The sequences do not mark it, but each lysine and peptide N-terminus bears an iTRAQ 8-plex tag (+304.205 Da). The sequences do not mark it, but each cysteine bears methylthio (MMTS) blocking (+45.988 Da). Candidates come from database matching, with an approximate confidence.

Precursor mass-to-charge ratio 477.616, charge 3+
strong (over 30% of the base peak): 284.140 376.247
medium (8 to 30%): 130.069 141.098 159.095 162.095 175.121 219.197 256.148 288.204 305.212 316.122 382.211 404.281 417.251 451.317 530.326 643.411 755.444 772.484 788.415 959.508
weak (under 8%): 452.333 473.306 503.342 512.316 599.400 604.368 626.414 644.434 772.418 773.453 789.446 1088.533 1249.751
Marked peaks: 175.121 is y1; 288.204 is y2; 417.251 is y3; 530.326 is y4; 643.411 is y5; 376.247 is b1; 473.306 is b2; 788.415 is b4; 512.316 is y4-H2O; 755.444 is y6-NH3; 284.140 is internal PW; 159.095 is immonium W; 305.212 is intact tag
Proposed peptide: APWELLELR
Confidence: 99%
Modified residues: only the fixed ones | Formula: C60[13C]7H107N16[15N]O17 | Calculated mass: 1429.8236 Da | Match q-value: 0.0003 | From protein: Tyrosine--tRNA ligase, cytoplasmic (YARS1, P54577) | Observed mass: 1429.826 Da | Stretches of unproven order: W3-E4

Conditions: Source species: Homo sapiens. Recorded for this sample: strain: Calu-3; material: cells. Protease for the digest: trypsin. Mass spectrometer used: TripleTOF 5600.